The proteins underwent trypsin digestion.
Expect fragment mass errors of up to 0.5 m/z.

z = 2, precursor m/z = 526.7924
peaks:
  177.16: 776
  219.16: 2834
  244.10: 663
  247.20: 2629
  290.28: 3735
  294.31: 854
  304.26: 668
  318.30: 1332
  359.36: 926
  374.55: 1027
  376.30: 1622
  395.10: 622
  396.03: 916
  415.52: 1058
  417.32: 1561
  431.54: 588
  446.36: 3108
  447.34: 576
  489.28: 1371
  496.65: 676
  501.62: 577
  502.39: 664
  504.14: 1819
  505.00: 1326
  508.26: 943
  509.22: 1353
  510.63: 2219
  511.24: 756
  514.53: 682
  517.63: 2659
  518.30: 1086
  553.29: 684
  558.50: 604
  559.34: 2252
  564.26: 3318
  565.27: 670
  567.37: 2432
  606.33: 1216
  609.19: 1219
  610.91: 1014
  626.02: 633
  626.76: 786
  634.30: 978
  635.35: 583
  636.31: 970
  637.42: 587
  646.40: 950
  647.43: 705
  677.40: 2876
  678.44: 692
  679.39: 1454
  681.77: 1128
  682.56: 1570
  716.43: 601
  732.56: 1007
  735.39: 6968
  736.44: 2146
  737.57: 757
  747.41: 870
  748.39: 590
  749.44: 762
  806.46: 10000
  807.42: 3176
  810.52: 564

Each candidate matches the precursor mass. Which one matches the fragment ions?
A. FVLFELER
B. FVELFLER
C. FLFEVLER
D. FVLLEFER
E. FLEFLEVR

Answer: B

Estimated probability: 0.99
Fragment matches: 219.16 (a2); 247.20 (b2); 304.26 (y2); 376.30 (b3); 417.32 (y3); 489.28 (b4); 564.26 (y4); 565.27 (y4 13C); 636.31 (b5); 677.40 (y5); 678.44 (y5 13C); 749.44 (b6); 806.46 (y6); 807.42 (y6 13C)